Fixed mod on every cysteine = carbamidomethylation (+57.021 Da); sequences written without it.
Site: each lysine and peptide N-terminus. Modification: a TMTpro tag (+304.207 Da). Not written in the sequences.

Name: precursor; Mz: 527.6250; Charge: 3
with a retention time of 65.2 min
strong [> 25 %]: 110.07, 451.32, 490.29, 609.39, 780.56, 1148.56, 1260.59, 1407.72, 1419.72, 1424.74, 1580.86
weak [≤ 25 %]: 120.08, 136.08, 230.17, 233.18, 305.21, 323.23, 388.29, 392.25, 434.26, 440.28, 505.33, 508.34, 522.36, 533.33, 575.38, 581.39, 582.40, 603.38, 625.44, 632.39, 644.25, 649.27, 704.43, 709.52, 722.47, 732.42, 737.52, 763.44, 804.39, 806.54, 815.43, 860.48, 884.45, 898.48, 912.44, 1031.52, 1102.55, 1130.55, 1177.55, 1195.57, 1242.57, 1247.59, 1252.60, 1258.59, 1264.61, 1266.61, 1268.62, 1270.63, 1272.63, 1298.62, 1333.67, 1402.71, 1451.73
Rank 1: EVVMDDHK - 90%
PTMs: only the fixed ones | Elemental formula: C56[13C]14H115N13[15N]4O21S | Calculated monoisotopic mass: 1579.8525 Da | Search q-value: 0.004 | Residues whose order the peaks leave open: D5-H7
Explained peaks:
110.07	imm(H)
305.21	intact tag
434.26	b1
451.32	y1
505.33	a2
533.33	b2
632.39	b3
763.44	b4
1031.52	y6-NH3
1102.55	a7
1130.55	b7
1580.86	parent

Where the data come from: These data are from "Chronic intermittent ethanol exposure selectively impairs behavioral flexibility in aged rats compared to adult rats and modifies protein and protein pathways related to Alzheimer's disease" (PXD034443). The sample was obtained from Rattus norvegicus. Recorded for this sample: material: hippocampus; time: young adult (8 weeks old at start); tmt mix: ethanol gavage and water gavage rats; fraction: 5. The proteins underwent trypsin digestion. For these measurements the instrument was Q Exactive HF.